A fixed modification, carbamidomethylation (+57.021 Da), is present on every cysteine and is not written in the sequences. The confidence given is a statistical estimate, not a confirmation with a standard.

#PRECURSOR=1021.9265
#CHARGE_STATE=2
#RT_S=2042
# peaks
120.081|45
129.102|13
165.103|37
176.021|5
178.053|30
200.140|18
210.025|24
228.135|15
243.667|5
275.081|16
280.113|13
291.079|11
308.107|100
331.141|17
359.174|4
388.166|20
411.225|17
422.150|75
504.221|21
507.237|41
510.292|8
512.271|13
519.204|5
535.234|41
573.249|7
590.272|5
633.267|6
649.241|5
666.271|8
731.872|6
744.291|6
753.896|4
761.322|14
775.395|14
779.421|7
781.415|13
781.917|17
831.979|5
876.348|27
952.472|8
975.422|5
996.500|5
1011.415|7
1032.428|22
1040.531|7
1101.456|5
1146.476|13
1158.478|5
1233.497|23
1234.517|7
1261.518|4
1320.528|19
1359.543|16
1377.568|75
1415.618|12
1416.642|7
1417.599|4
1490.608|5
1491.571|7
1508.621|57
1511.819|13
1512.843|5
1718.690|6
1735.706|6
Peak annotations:
m/z 504.221: y4
m/z 633.267: y5 +E
m/z 761.322: y6 +Q
m/z 876.348: y7 +D
m/z 975.422: y8 +V
m/z 1032.428: y9 +G
m/z 1146.476: y10 +N
m/z 1233.497: y11 +S
m/z 1320.528: y12 +S
m/z 1377.568: y13 +G
m/z 1508.621: y14 +M
m/z 1735.706: y16 +NI
m/z 308.107: b2 +FC
m/z 422.150: b3 +N
m/z 535.234: b4 +I
m/z 666.271: b5 +M
m/z 1011.415: b9
m/z 744.291: y6-NH3
m/z 1359.543: y13-H2O
m/z 1490.608: y14-H2O
m/z 1491.571: y14-NH3
m/z 1718.690: y16-NH3
m/z 649.241: b5-NH3
m/z 280.113: a2
m/z 507.237: a4
m/z 200.140: internal-NI-CO
m/z 228.135: internal-NI
m/z 275.081: internal-CN
m/z 359.174: internal-NIM
m/z 388.166: internal-CNI
m/z 519.204: internal-CNIM
m/z 120.081: Imm-F
Possible sequences:
- FCNIMGSSNGVDQEHFSN [99%]
Molecular formula: C84H123N25O31S2
Explained intensity: 69%
Source protein: Tropomodulin-3 (TMOD3, Q9NYL9)
Protein positions: 149-166
Neutral mass: 2041.838 Da

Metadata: Sample from Homo sapiens. Conditions of this sample: strain: HUVEC; material: endothelial cell lysate immunoprecipitate; treatment: VEGF; time: 60 min; extract: control IP (mouse IgG); method: nanoLC-MS/MS Q Exactive, label-free DDA. The data were collected using HCD fragmentation.